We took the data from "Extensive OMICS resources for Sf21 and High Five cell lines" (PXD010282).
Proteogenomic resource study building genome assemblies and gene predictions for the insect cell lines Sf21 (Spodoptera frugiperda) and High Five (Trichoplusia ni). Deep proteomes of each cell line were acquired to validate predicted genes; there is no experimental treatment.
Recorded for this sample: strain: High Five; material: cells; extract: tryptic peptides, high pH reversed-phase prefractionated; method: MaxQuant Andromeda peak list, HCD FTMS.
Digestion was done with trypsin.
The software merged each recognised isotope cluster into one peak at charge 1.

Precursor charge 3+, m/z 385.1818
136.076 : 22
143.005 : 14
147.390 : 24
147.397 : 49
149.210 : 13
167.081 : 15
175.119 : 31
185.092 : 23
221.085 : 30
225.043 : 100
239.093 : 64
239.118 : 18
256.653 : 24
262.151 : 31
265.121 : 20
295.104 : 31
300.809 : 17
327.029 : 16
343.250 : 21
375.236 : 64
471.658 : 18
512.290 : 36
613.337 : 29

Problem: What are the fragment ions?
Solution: {"175.119": "y1 +R", "262.151": "y2 +S", "375.236": "y3 +I", "512.290": "y4 +H", "256.653": "y4^2", "613.337": "y5 +T", "185.092": "b2-64", "136.076": "Imm-Y"}

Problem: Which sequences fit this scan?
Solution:
- TM(+15.99)EYTHISR (0.99)

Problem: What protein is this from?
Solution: Kinesin-like protein KIF13A isoform X1 (LOC113501815, A0A7E5WDX4, Trichoplusia ni), residues 1617 to 1625.

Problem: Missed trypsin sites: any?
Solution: Zero missed sites.